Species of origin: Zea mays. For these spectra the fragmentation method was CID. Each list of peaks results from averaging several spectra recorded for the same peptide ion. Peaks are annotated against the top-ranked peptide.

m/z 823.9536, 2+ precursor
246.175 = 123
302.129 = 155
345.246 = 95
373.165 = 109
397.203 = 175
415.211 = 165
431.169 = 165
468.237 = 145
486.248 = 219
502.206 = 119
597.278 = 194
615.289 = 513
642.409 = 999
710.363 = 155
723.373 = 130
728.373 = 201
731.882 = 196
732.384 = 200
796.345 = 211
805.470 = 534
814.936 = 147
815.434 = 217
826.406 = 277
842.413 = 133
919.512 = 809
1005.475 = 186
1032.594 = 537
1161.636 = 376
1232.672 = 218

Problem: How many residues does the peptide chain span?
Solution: 15 residues.

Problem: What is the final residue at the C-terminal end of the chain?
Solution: Residue: lysine (K).

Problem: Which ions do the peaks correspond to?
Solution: 246.175 [y(2)], 345.246 [y(3)], 642.409 [y(6)], 805.470 [y(7)], 919.512 [y(8)], 1032.594 [y(9)], 1161.636 [y(10)], 1232.672 [y(11)], 731.882 [y(13)²⁺], 415.211 [b(4)], 486.248 [b(5)], 615.289 [b(6)], 728.373 [b(7)], 842.413 [b(8)], 1005.475 [b(9)], 723.373 [y(13)-NH3²⁺], 397.203 [b(4)-H2O], 468.237 [b(5)-H2O], 597.278 [b(6)-H2O], 710.363 [b(7)-H2O], 814.936 [precursor-H2O²⁺], 815.434 [precursor-NH3²⁺], 302.129 [internal TEA], 431.169 [internal TEAE], 732.384 [y(13)²⁺ iso1]

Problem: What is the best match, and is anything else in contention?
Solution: AITEAELNYPSLVVK (very high, 99%)

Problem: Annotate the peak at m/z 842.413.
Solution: The identity of the m/z 842.413 peak is b(8): the first 8 residues (AITEAELN), charge 1+.